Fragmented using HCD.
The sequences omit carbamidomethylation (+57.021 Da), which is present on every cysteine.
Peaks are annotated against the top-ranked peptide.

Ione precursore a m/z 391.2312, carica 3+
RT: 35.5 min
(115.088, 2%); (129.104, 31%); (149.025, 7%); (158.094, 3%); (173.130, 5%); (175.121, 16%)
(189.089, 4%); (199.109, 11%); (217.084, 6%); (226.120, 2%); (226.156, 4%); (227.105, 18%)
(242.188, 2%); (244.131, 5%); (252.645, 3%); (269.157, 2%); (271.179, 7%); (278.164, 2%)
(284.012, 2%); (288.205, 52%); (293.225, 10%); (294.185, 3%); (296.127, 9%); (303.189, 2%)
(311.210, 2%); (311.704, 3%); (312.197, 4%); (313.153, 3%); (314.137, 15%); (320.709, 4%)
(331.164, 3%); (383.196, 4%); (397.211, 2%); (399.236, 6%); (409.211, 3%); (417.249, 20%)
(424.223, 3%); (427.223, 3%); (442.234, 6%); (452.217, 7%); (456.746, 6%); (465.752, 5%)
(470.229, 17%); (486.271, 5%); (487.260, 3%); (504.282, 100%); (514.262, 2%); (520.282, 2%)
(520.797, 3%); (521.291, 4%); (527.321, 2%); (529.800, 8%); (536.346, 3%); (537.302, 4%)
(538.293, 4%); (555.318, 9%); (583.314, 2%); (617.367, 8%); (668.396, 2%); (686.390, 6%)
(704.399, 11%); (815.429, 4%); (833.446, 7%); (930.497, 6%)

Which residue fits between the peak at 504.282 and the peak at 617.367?
The separation is 113.085, consistent with leucine or isoleucine (L/I) at residue mass 113.084.

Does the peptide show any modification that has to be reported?
No modification to report.

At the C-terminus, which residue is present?
Arginine, written R.

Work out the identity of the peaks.
* 158.094 = y1-NH3
* 175.121 = y1
* 189.089 = ES-CO internal
* 199.109 = PE-CO internal
* 217.084 = ES internal
* 226.156 = KP internal
* 227.105 = PE internal
* 242.188 = b2
* 244.131 = y4-NH3 2+
* 252.645 = y4 2+
* 269.157 = b5-H2O 2+
* 271.179 = y2-NH3
* 278.164 = b5 2+
* 288.205 = y2
* 296.127 = PES-H2O internal
* 314.137 = PES internal
* 399.236 = y3-H2O
* 417.249 = y3
* 427.223 = PESL internal
* 442.234 = KPES internal
* 456.746 = y8-H2O 2+
* 465.752 = y8 2+
* 486.271 = y4-H2O
* 487.260 = y4-NH3
* 504.282 = y4
* 520.797 = y9-H2O 2+
* 521.291 = y9-NH3 2+
* 527.321 = a5
* 529.800 = y9 2+
* 538.293 = b5-NH3
* 555.318 = b5
* 617.367 = y5
* 686.390 = y6-H2O
* 704.399 = y6
* 815.429 = y7-H2O
* 833.446 = y7
* 930.497 = y8

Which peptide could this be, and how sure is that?
IKPESLSEIR (high)

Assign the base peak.
The ion at m/z 504.282 is y4, corresponding to the last 4 residues (SEIR), charge 1+.